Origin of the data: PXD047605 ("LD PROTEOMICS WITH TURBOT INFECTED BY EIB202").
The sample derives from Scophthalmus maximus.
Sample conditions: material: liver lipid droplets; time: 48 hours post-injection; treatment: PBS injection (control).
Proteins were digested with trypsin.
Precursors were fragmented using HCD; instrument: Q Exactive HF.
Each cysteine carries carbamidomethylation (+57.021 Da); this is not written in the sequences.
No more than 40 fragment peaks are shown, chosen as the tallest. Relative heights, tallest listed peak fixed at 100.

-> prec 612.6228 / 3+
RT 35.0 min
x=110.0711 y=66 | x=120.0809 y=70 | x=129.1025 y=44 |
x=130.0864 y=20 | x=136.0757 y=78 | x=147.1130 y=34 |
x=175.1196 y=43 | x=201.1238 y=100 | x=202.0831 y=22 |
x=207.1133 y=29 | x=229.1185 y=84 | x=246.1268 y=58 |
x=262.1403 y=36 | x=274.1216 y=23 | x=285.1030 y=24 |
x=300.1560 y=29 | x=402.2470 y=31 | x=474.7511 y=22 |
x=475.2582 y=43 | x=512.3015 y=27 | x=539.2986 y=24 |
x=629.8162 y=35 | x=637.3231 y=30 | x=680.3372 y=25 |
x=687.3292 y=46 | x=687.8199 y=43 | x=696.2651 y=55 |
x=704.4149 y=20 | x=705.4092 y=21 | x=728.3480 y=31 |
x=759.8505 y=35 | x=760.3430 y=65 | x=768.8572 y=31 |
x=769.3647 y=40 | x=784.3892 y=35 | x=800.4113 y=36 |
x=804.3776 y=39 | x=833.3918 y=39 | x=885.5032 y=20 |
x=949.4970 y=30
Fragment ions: 201.1238 = a2, 229.1185 = b2, 136.0757 = Y immonium, 120.0809 = F immonium, 110.0711 = H immonium, 760.3430 = y13-NH3^2+, 687.3292 = y12^2+, 175.1196 = y1, 769.3647 = y13^2+ 13C, 804.3776 = y14^2+, 800.4113 = y7, 629.8162 = y11^2+, 759.8505 = y13-H2O^2+, 768.8572 = y13^2+, 402.2470 = y4, 300.1560 = b3, 539.2986 = y5
Assignment: VEAYDTDELNFHGGLR
Chance of being right: 99%
Explained intensity: 54%
Backbone bonds with an ion: 8 of 15
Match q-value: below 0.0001
Protein: Monoglyceride lipase (mgll, A0A2U9BYP7)
Position in protein: 230-245
Organism: Scophthalmus maximus
Measured neutral mass: 1834.847 Da